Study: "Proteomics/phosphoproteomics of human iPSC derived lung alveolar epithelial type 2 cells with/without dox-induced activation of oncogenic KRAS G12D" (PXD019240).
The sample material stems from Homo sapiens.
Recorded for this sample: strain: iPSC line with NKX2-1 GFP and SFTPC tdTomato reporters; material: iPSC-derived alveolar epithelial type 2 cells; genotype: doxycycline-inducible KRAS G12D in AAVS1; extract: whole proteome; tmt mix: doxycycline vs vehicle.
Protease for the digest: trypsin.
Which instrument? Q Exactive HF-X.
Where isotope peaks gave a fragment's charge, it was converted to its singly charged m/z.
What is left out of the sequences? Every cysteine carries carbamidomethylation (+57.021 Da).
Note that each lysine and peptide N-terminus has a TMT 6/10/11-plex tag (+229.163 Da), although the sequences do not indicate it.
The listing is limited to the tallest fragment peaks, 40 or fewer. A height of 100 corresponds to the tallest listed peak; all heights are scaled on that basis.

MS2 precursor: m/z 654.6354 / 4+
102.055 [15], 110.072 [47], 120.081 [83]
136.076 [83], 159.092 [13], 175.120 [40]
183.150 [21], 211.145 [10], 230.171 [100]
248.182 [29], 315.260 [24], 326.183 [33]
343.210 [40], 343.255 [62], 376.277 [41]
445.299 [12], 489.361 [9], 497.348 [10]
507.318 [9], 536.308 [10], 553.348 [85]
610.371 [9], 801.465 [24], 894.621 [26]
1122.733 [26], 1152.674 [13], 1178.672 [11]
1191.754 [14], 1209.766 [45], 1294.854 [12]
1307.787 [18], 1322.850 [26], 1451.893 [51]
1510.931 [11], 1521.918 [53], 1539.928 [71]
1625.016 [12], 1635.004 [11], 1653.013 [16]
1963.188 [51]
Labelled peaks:
y1 +R	175.12
y3 +PA	343.21
y5 +PI	553.35
y7 +FT	801.47
b1 +L	343.26
b4 +PPK	894.62
b5^2 +V	497.35
b6 +E	1122.73
b7 +S	1209.77
b8 +L	1322.85
b9 +E	1451.89
y3-NH3	326.18
b7-H2O	1191.75
a1	315.26
a8	1294.85
internal-PI-CO	183.15
internal-PI	211.15
imm E	102.06
imm F	120.08
imm Y	136.08
whole tag	230.17
Possible sequences:
- LPPKVESLESLYFTPIPAR 0.99
Molecular formula: C118[13C]8H201N25[15N]2O32
Mass error: -0.6 ppm
Explained intensity: 65%
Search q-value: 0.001
Source protein: Nuclear mitotic apparatus protein 1 (NUMA1, Q14980)
Position in protein: 1763-1781
Organism: Homo sapiens